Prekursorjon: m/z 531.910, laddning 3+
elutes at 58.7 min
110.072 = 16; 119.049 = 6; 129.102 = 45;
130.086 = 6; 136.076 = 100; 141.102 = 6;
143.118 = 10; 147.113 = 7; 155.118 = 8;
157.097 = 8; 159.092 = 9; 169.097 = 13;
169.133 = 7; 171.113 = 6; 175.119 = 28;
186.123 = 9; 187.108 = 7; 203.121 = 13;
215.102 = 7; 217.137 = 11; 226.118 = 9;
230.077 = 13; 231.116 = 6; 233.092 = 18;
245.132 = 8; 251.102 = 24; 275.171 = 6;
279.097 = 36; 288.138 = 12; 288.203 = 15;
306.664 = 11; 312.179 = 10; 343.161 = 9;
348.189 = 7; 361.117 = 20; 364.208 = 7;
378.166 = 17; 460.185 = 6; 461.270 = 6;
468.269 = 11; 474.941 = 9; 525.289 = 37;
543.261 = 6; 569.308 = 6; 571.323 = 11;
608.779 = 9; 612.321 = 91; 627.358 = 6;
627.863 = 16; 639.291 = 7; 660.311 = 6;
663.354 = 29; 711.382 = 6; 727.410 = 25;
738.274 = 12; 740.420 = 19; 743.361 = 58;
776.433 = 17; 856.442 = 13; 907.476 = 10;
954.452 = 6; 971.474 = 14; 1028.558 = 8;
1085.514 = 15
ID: YDVMNDLMSGGVHR (near certain, 99%)
Modifications: none | Molecular formula: C66H104N20O22S2 | Calculated mass: 1592.7075 Da | Explained intensity: 61% | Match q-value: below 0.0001 | Source protein: Ubiquinone/menaquinone biosynthesis C-methyltransferase UbiE (ubiE, A1BAN1) | Protein's organism: Paracoccus denitrificans | Residues the ladder does not order: Y1-D2, G11-V12
Fragment annotation:
110.072 = 16 Imm-H; 119.049 = 6 ?; 129.102 = 45 ?;
130.086 = 6 ?; 136.076 = 100 Imm-Y; 141.102 = 6 ?;
143.118 = 10 ?; 147.113 = 7 ?; 155.118 = 8 ?;
157.097 = 8 ?; 159.092 = 9 ?; 169.097 = 13 ?;
169.133 = 7 ?; 171.113 = 6 ?; 175.119 = 28 y1;
186.123 = 9 ?; 187.108 = 7 int DV-CO; 203.121 = 13 int VM-CO;
215.102 = 7 int DV; 217.137 = 11 int LM-CO; 226.118 = 9 ?;
230.077 = 13 int ND; 231.116 = 6 int VM; 233.092 = 18 ?;
245.132 = 8 int LM; 251.102 = 24 a2; 275.171 = 6 ?;
279.097 = 36 b2; 288.138 = 12 ?; 288.203 = 15 ?;
306.664 = 11 y6^2+; 312.179 = 10 y2; 343.161 = 9 int NDL;
348.189 = 7 ?; 361.117 = 20 int MND; 364.208 = 7 ?;
378.166 = 17 b3; 460.185 = 6 int DVMN; 461.270 = 6 ?;
468.269 = 11 y4; 474.941 = 9 ?; 525.289 = 37 y5;
543.261 = 6 y10^2+; 569.308 = 6 ?; 571.323 = 11 ?;
608.779 = 9 y11^2+; 612.321 = 91 y6; 627.358 = 6 ?;
627.863 = 16 ?; 639.291 = 7 ?; 660.311 = 6 ?;
663.354 = 29 ?; 711.382 = 6 ?; 727.410 = 25 ?;
738.274 = 12 b6; 740.420 = 19 ?; 743.361 = 58 y7;
776.433 = 17 ?; 856.442 = 13 y8; 907.476 = 10 ?;
954.452 = 6 y9-NH3; 971.474 = 14 y9; 1028.558 = 8 ?;
1085.514 = 15 y10
Probable co-eluting peptide: GVMLMALSNK (2+, m/z 532.29): 147.113 [y1] | 157.097 [b2] | 288.138 [b3] | 348.189 [y3] | 461.270 [y4] | 663.354 [y6] | 776.433 [y7] | 907.476 [y8]

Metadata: The sample was prepared from Paracoccus denitrificans SD1. Conditions of this sample: material: cells. Proteolytic enzyme: trypsin. Instrument: Orbitrap Exploris 480; fragmentation: HCD.